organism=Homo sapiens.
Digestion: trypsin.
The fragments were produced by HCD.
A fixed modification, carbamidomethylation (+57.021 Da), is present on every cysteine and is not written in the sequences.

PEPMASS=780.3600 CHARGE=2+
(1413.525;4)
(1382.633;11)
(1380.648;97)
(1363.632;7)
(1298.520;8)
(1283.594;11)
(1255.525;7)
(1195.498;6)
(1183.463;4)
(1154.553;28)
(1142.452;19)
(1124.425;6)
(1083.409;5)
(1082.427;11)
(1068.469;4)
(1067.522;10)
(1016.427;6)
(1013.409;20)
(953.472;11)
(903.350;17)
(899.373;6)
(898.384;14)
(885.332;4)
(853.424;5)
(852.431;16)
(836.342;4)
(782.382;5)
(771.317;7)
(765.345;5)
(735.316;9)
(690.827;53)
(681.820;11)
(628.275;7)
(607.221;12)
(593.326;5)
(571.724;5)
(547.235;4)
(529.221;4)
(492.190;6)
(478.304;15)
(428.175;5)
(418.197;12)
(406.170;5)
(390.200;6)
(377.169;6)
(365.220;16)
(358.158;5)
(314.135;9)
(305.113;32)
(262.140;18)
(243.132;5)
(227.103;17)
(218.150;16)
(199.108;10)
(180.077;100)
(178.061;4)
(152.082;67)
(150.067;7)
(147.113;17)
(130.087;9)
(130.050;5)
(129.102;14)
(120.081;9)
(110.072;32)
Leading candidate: [+42.0106]-HPESNTAGMDIFAK
Estimated confidence: high, 99%
Modified residues: acetylation on the N-terminus
Formula: C67H102N18O23S
Theoretical neutral mass: 1558.7086 Da
Protein: Chloride intracellular channel protein 4 (CLIC4, Q9Y696)
Residues: 111-124
Taxon: Homo sapiens
Observed mass: 1558.705 Da
Assignments:
imm(H): 110.07
imm(F): 120.08
y1-H2O: 129.10
y1-NH3: 130.09
y1: 147.11
a1: 152.08
b1: 180.08
internal PE-CO: 199.11
y2: 218.15
internal PE: 227.10
internal PES: 314.14
y3: 365.22
b3: 406.17
internal PESN: 428.18
y4: 478.30
y5: 593.33
y13-H2O^2: 681.82
y13^2: 690.83
b8: 836.34
y8: 852.43
y9: 953.47
y10: 1067.52
b10: 1082.43
y11: 1154.55
b11: 1195.50
y12: 1283.59
y13-NH3: 1363.63
y13: 1380.65